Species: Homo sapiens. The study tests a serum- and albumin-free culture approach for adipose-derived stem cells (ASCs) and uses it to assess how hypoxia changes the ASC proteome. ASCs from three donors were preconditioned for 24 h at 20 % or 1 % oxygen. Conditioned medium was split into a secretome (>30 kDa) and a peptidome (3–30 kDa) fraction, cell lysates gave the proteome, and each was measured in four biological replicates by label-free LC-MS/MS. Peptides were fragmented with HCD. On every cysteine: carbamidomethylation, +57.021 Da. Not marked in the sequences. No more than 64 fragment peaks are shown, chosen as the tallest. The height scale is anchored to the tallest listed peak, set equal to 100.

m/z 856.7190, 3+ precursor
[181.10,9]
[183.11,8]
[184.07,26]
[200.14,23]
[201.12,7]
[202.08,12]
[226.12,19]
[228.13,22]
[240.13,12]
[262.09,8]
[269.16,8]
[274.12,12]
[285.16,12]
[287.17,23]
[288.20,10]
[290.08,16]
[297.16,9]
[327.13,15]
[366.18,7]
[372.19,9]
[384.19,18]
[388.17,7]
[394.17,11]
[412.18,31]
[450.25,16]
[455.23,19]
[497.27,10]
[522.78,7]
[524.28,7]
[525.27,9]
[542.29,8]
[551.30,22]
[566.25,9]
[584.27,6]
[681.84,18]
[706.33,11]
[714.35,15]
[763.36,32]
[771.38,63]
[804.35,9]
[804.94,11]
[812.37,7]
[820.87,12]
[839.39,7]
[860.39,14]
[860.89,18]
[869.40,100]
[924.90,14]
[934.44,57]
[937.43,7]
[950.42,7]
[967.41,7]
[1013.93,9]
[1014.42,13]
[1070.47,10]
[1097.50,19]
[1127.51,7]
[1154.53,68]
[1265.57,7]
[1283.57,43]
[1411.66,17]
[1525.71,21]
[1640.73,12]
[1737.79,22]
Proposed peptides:
1. GSGLNLCEPN(deam)NKEGYYGYTGAFR | 98%
Chemical formula: C112H162N30O38S | Theoretical neutral mass: 2567.1387 Da | Precursor mass error: -1.4 ppm | Explained intensity: 78% | Backbone bonds with an ion: 16 of 22 | Source protein: Serotransferrin (TF, P02787) | Protein positions: 519-541 | Protein's organism: Homo sapiens | Measured neutral mass: 2567.135 Da | Residues the ladder does not order: G1-G3, C7-E8, G20-R23
Annotated peaks: 869.40 [y_15++], 1154.53 [y_10], 771.38 [y_7], 934.44 [y_8], 1283.57 [y_11], 763.36 [y_13++], 412.18 [b_5-NH3], 184.07 [b_3-H2O], 200.14 [internal LN-CO], 228.13 [internal LN], 1737.79 [y_15], 551.30 [y_5], 1525.71 [y_13], 455.23 [internal PN(deam)NK], 1097.50 [y_9], 860.89 [y_15-NH3++], 1411.66 [y_12], 450.25 [y_4], 290.08 [internal CE], 327.13 [internal PN(deam)N], 714.35 [y_6], 924.90 [y_16-H2O++], 860.39 [y_15-H2O++], 274.12 [internal LC], 202.08 [b_3], 285.16 [internal GLN], 820.87 [y_14++], 1640.73 [y_14], 706.33 [y_12++], 1070.47 [y_18++], 525.27 [b_6-NH3], 1013.93 [y_17++], 372.19 [internal NKE], 297.16 [b_4-H2O], 542.29 [b_6], 262.09 [internal CE-CO], 524.28 [b_6-H2O], 1265.57 [y_11-H2O], 388.17 [internal NLC], 1127.51 [y_19++], 584.27 [internal PN(deam)NKE]